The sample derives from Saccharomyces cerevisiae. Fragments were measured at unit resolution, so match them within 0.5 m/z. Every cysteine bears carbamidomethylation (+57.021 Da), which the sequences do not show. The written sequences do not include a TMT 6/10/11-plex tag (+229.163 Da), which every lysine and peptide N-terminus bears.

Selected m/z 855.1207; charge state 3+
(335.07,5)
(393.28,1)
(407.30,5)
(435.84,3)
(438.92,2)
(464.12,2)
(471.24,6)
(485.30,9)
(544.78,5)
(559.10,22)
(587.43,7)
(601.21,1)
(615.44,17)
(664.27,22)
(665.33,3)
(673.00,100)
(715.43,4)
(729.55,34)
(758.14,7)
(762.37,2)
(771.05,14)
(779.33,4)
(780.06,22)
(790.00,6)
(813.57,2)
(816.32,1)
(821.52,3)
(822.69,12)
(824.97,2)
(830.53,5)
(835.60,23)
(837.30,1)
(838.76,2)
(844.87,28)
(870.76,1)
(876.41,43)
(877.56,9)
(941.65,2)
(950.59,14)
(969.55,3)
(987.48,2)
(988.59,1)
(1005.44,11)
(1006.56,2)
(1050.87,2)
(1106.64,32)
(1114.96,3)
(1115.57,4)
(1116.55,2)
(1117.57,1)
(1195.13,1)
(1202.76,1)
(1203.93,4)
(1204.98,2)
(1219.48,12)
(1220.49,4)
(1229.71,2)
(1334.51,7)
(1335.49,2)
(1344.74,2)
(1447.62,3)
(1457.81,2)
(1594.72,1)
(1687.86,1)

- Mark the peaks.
  335.07,y2
664.27,y5
779.33,y6
876.41,y7
438.92,y7++
1005.44,y8
1219.48,y10
1334.51,y11
1447.62,y12
1594.72,y13
587.43,b1
813.57,b3
407.30,b3++
435.84,b4++
969.55,b5
485.30,b5++
559.10,b6++
615.44,b7++
1344.74,b8
673.00,b8++
729.55,b9++
780.06,b10++
844.87,b11++
950.59,b13++
1115.57,b16++
987.48,y8-H2O
544.78,y9-H2O++
715.43,y12-H2O++
771.05,b10-H2O++
835.60,b11-H2O++
665.33,y5 iso1
877.56,y7 iso1
988.59,y8-H2O iso1
1006.56,y8 iso1
1220.49,y10 iso1
1335.49,y11 iso1

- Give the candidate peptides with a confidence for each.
  KPEGVFLDITEPDSIECR, probability 0.99

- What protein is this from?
  NAD-dependent malic enzyme, mitochondrial (MAE1, P36013), residues 204 to 221.

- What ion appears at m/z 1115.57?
  Ion: b16++. m/z: 1115.57. Corresponds to the first 16 residues (KPEGVFLDITEPDSIE), charge 2+.